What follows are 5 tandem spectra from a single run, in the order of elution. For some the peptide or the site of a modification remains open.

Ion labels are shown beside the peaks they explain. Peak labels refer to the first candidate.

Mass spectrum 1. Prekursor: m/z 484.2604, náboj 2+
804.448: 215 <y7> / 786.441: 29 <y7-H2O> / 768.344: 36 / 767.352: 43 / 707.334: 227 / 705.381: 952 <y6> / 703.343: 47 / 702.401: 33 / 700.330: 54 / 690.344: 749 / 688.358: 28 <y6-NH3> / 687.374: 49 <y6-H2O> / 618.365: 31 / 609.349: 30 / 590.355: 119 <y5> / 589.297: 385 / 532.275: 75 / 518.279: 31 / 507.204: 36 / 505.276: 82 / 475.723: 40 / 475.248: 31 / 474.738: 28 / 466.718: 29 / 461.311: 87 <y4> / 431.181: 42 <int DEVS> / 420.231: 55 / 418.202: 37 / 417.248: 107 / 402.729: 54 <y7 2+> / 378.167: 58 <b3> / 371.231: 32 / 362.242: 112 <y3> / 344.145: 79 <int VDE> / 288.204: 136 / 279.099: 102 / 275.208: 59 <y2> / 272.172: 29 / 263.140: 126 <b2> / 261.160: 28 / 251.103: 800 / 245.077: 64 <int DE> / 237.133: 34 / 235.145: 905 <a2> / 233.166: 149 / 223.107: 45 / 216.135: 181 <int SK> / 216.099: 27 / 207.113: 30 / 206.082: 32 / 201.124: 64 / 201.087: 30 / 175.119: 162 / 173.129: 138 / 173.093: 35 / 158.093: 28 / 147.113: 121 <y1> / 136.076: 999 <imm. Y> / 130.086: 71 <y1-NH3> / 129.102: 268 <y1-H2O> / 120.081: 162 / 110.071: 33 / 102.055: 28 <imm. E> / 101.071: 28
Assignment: YVDEVSKK
Estimated probability: 99%
Backbone bonds with an ion: 7 of 7

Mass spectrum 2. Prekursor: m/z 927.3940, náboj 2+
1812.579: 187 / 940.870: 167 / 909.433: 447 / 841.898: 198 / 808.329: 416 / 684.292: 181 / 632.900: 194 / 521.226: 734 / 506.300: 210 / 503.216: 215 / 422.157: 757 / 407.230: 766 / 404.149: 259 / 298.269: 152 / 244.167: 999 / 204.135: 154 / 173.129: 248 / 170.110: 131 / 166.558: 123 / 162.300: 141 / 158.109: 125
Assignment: unassigned

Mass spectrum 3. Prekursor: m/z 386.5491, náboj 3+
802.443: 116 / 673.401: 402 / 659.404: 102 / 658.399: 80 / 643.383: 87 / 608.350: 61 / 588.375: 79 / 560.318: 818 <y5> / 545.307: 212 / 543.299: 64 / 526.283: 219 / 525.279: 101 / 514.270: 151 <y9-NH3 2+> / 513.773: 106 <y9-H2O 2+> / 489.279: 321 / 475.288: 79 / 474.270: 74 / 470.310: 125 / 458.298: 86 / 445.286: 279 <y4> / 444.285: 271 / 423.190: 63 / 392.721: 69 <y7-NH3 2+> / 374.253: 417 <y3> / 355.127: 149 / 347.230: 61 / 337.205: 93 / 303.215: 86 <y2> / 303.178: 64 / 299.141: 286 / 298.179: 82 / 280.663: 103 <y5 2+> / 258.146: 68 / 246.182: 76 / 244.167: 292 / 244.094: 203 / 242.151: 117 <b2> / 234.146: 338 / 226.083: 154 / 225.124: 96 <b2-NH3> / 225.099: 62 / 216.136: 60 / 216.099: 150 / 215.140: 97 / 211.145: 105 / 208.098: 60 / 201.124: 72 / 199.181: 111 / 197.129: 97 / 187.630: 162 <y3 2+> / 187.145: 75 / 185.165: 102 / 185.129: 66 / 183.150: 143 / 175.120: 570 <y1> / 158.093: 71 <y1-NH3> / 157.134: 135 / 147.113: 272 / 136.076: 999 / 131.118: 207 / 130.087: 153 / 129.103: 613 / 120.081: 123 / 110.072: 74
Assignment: IQDIQDAAKR
Estimated probability: 70%
Other possibilities: IQDQIDAAKR (prob. 25%)
Two adjacent residues could be the other way round.

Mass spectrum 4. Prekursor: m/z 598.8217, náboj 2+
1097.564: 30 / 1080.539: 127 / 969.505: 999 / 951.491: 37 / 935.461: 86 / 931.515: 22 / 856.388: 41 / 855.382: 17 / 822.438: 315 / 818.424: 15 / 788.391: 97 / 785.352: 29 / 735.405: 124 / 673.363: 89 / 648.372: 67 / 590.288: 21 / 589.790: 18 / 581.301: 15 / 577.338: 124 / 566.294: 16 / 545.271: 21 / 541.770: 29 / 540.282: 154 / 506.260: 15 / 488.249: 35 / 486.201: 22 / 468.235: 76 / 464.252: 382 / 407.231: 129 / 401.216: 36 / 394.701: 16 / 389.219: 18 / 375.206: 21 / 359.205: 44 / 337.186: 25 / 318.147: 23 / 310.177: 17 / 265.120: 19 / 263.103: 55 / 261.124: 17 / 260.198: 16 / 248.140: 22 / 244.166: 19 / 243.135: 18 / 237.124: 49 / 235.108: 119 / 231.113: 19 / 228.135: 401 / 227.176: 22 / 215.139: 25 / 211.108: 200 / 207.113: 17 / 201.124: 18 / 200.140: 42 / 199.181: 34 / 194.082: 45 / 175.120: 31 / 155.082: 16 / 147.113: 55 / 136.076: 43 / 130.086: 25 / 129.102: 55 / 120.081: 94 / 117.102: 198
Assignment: unknown

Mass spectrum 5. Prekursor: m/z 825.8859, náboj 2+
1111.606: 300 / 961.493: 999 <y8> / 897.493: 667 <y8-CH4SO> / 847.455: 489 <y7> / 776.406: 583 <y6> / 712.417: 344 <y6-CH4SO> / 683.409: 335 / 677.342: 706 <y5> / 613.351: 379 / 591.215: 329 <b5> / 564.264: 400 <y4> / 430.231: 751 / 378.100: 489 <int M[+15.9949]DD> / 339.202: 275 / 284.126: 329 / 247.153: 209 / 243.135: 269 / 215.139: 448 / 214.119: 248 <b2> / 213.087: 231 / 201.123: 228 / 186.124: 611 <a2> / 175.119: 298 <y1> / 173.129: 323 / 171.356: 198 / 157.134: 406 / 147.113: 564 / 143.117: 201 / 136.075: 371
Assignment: NVM[+15.9949]DDVNAVLNQM[+15.9949]R
Estimated probability: 99%
Backbone bonds with an ion: 8 of 13

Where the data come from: The peptides come from proteins digested with trypsin. These spectra were measured on Orbitrap Fusion Lumos.